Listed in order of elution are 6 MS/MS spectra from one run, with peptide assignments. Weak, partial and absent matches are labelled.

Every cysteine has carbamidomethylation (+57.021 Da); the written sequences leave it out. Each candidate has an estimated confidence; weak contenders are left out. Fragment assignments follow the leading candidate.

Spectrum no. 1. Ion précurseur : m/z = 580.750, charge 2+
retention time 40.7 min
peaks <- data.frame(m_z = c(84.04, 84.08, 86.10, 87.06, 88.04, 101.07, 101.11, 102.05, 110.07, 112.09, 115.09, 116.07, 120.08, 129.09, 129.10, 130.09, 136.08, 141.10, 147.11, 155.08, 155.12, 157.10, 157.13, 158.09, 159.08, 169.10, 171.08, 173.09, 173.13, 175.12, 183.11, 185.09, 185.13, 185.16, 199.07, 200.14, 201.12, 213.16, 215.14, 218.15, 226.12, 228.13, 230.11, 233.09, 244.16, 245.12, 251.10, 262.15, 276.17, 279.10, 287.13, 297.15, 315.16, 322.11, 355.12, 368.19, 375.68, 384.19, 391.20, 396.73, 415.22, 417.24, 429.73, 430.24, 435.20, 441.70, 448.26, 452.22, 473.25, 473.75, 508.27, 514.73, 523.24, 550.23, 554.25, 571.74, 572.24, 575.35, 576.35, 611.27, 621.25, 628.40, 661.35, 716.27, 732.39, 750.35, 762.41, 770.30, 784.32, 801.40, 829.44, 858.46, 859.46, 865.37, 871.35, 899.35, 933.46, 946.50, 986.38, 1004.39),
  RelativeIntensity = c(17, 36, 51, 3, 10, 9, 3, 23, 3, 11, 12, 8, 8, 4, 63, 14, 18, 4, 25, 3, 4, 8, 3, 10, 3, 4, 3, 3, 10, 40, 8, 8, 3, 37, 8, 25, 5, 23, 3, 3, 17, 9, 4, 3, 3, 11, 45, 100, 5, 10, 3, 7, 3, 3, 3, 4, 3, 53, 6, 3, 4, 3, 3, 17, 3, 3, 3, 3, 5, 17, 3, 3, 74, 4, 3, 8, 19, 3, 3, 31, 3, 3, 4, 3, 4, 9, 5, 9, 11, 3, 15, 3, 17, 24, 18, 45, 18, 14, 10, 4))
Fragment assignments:
  175.12 y1
  262.15 y2
  391.20 y3
  554.25 y4
  611.27 y5
  384.19 y6++
  441.70 y7++
  523.24 y8++
  279.10 b2
  770.30 b6
  899.35 b7
  986.38 b8
  158.09 y1-NH3
  245.12 y2-NH3
  750.35 y6-NH3
  375.68 y6-NH3++
  865.37 y7-NH3
  514.73 y8-NH3++
  88.04 a1
  251.10 a2
  871.35 a7
  571.74 prec-H2O++
  572.24 prec-NH3++
  435.20 internal YDR
  84.04 imm(E-H2O)
  102.05 imm(E)
  112.09 imm(R-NH3)
  136.08 imm(Y)
Peptide candidates:
  DYDRGYESR (prob. 99%)
Mods: none; Calculated monoisotopic mass: 1159.4894 Da; Share of listed intensity explained: 49%; Bond coverage: 8 of 8; Taxon: Macaca mulatta; Neutral mass: 1159.485 Da; Stretches of unproven order: none

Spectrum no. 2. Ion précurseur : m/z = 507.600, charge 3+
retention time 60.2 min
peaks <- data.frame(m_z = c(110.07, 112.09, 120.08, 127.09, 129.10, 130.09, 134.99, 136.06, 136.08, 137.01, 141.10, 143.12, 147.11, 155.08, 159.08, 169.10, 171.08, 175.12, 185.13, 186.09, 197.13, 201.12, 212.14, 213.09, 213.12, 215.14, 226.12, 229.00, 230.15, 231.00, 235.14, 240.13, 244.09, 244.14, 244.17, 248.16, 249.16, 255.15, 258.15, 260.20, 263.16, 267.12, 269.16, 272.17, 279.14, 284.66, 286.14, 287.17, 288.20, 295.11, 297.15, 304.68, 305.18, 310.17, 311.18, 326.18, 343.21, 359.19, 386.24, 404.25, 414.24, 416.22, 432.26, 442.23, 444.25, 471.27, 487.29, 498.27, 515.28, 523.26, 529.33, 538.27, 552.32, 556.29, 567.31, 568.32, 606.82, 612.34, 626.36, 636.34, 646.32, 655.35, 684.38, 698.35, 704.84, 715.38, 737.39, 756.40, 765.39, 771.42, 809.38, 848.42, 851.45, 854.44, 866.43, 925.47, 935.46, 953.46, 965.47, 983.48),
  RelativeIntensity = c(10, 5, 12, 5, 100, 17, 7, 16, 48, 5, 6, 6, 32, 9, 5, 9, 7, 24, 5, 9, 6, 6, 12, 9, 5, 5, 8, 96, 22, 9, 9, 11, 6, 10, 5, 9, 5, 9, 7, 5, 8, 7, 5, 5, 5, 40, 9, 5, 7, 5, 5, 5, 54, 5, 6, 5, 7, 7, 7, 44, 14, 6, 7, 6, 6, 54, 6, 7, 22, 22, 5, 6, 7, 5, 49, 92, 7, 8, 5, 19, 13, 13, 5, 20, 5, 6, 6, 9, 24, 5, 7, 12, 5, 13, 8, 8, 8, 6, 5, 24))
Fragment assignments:
  175.12 y1
  272.17 y2
  343.21 y3
  414.24 y4
  471.27 y5
  568.32 y6
  284.66 y6++
  655.35 y7
  155.08 b2
  311.18 b3
  523.26 b5
  636.34 b6
  765.39 b7
  866.43 b8
  953.46 b9
  255.15 y2-NH3
  848.42 b8-H2O
  935.46 b9-H2O
  127.09 a2
  737.39 a7
  925.47 a9
  226.12 internal PGA
  240.13 internal AAP
  286.14 internal TSP
  297.15 internal PGAA
  112.09 imm(R-NH3)
Peptide candidates:
  GPRPDLETSPGAAPR (prob. 99%)
Mods: none; Calculated monoisotopic mass: 1519.7743 Da; Share of listed intensity explained: 31%; Bond coverage: 12 of 14; Neutral mass: 1519.778 Da; Stretches of unproven order: G1-P2, P4-D5

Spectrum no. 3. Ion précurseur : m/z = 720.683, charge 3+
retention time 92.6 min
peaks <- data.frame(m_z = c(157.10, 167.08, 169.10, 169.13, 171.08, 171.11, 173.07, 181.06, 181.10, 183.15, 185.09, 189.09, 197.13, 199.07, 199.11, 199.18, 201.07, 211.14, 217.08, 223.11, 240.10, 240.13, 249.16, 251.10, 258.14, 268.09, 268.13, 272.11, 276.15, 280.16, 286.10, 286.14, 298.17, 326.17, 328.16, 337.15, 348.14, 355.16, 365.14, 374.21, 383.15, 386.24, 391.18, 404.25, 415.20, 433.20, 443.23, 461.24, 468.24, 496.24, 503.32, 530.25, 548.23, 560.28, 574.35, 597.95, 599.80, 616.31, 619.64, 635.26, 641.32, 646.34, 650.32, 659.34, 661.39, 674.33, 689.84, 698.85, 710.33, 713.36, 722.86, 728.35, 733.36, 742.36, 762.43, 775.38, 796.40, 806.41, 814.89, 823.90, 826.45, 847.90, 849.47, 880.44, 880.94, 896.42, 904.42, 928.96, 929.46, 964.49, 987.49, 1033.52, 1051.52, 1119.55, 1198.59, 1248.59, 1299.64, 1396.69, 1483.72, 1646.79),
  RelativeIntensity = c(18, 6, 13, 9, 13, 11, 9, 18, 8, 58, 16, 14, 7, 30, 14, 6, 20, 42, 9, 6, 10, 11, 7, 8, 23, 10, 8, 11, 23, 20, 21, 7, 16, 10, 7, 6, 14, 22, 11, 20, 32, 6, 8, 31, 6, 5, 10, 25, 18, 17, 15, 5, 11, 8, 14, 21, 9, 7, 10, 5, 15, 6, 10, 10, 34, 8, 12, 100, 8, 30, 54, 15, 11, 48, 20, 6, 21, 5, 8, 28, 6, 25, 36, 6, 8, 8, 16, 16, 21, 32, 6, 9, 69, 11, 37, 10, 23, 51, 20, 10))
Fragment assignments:
  276.15 y2
  404.25 y3
  503.32 y4
  574.35 y5
  661.39 y6
  762.43 y7
  849.47 y8
  964.49 y9
  1051.52 y10
  1198.59 y11
  599.80 y11++
  1299.64 y12
  650.32 y12++
  1396.69 y13
  698.85 y13++
  1483.72 y14
  742.36 y14++
  1646.79 y15
  823.90 y15++
  880.44 y16++
  928.96 y17++
  619.64 y17+++
  217.08 b2
  258.14 y2-H2O
  386.24 y3-H2O
  1033.52 y10-H2O
  641.32 y12-H2O++
  689.84 y13-H2O++
  733.36 y14-H2O++
  814.89 y15-H2O++
  199.07 b2-H2O
  286.10 b3-H2O
  383.15 b4-H2O
  496.24 b5-H2O
  189.09 a2
  157.10 internal SP-CO
  167.08 internal SP-H2O
  171.11 internal AV
  181.10 internal PT-H2O
  183.15 internal PL-CO
  185.09 internal SP
  199.11 internal PT
  211.14 internal PL
  223.11 internal YS-CO
  251.10 internal YS
  268.13 internal SPT-H2O
  280.16 internal SPL-H2O
  286.14 internal SPT
  298.17 internal SPL
  374.21 internal PLY
  433.20 internal SPTF
  461.24 internal SPLY
  659.34 internal PLYSPT
  880.94 y16++ isotope
  929.46 y17++ isotope
Peptide candidates:
  ESSPLYSPTFSDSTSAVKEK (prob. 99%)
Mods: none; Calculated monoisotopic mass: 2159.0270 Da; Share of listed intensity explained: 68%; Bond coverage: 17 of 19; Neutral mass: 2159.027 Da; Stretches of unproven order: E1-S2, E19-K20

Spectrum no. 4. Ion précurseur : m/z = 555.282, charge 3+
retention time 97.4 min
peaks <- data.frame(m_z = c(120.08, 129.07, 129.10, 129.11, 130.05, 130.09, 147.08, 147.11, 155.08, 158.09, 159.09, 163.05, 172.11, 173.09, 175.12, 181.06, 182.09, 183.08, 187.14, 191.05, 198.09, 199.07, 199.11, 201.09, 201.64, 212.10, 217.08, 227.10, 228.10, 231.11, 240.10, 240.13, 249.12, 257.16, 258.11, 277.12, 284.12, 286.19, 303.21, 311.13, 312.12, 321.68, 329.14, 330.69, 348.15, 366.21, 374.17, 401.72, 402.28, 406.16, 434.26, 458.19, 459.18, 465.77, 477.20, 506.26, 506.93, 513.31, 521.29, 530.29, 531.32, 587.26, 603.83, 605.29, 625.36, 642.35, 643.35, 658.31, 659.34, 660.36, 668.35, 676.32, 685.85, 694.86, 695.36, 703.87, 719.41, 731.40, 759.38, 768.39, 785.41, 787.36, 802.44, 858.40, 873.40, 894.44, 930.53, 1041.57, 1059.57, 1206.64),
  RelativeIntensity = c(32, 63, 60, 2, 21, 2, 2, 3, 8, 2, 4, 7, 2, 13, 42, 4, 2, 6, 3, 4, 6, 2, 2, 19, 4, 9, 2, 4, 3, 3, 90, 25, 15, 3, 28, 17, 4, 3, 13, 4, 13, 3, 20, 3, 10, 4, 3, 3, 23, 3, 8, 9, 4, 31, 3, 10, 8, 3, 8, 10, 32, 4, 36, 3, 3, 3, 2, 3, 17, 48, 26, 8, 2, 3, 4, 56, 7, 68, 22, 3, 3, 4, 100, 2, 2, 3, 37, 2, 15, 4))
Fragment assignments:
  147.11 y1
  731.40 y7
  366.21 y7++
  802.44 y8
  401.72 y8++
  930.53 y9
  465.77 y9++
  374.17 b3
  759.38 b14++
  129.10 y1-H2O
  130.09 y1-NH3
  785.41 y8-NH3
  1041.57 y10-NH3
  521.29 y10-NH3++
Peptide candidates:
  EMLTMQKAIEPTGSK (prob. 50%)
Neutral mass: 1662.824 Da

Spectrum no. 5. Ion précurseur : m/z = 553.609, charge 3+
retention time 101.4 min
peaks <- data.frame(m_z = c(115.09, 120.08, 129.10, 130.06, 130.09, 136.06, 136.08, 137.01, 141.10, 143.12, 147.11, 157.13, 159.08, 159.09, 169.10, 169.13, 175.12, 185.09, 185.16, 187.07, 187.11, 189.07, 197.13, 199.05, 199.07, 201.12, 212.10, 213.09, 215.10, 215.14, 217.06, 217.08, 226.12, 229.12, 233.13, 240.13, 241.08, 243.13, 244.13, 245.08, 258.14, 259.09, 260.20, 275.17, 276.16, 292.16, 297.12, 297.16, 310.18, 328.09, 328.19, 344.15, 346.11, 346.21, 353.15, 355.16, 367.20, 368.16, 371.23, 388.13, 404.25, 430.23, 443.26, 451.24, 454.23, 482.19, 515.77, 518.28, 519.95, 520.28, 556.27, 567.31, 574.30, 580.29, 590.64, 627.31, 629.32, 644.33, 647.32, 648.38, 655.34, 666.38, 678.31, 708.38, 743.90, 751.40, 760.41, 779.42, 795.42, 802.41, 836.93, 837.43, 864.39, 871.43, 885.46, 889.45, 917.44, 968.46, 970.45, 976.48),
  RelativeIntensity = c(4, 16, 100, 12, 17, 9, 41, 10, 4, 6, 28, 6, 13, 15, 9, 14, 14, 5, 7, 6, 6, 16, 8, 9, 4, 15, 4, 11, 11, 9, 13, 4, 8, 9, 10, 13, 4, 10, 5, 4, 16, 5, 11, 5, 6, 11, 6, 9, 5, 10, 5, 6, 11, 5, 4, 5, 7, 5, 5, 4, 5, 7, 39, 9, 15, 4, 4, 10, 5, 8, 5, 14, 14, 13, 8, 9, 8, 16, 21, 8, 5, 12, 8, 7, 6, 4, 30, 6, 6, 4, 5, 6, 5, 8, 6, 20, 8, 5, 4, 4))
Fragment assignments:
  147.11 y1
  276.16 y2
  404.25 y3
  567.31 y4
  666.38 y5
  795.42 y6
  655.34 y10++
  187.07 b2
  678.31 b6
  864.39 b7
  129.10 y1-H2O
  130.09 y1-NH3
  258.14 y2-H2O
  159.08 a2
  136.08 imm(Y)
  159.09 imm(W)
Peptide candidates:
  DAYKAEWEVYKEK (prob. 99%)
Mods: none; Calculated monoisotopic mass: 1657.7988 Da; Share of listed intensity explained: 29%; Bond coverage: 9 of 12; Taxon: Macaca mulatta; Neutral mass: 1657.805 Da; Stretches of unproven order: D1-A2, K4-E6

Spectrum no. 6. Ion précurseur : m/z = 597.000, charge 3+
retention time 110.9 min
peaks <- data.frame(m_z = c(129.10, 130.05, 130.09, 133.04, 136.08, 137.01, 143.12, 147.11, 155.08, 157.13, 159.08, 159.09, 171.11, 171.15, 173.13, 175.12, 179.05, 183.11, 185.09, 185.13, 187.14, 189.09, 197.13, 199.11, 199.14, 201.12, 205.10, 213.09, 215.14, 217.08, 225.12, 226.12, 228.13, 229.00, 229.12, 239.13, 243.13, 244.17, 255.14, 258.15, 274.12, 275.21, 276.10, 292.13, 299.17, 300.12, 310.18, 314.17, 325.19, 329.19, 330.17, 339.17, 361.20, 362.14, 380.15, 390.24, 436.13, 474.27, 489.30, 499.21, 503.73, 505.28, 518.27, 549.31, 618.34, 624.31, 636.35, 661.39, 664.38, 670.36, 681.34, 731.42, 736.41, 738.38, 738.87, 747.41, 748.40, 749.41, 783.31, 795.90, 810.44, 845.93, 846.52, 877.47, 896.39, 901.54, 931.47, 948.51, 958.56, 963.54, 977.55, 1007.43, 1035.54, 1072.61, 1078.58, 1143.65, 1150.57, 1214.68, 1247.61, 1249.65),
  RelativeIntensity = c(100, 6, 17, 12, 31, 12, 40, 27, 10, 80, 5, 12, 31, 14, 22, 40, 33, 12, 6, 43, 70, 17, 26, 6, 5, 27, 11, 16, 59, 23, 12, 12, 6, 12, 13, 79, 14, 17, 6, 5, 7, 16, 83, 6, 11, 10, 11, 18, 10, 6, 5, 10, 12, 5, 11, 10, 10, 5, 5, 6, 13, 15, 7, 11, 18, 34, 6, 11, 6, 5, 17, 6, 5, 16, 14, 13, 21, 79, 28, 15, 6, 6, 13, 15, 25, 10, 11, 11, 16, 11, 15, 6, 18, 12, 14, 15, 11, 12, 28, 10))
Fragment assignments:
  147.11 y1
  275.21 y2
  390.24 y3
  489.30 y4
  901.54 y8
  958.56 y9
  1072.61 y10
  1143.65 y11
  1214.68 y12
  664.38 y13++
  736.41 y15++
  171.11 b2
  129.10 y1-H2O
  130.09 y1-NH3
  143.12 a2
Peptide candidates:
  VAFGSLAANGPTTLVDKK (prob. 90%)
Mods: none; Calculated monoisotopic mass: 1787.9781 Da; Share of listed intensity explained: 17%; Bond coverage: 12 of 17; Taxon: Macaca mulatta; Neutral mass: 1787.978 Da; Stretches of unproven order: V1-A2, G4-S5, P11-L14

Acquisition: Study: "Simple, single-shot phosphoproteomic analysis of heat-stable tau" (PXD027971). The study's record names Macaca mulatta and Rattus norvegicus. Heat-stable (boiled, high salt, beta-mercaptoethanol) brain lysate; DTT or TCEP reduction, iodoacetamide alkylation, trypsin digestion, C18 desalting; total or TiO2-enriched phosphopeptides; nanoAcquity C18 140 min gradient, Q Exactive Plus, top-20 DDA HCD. Protease: trypsin.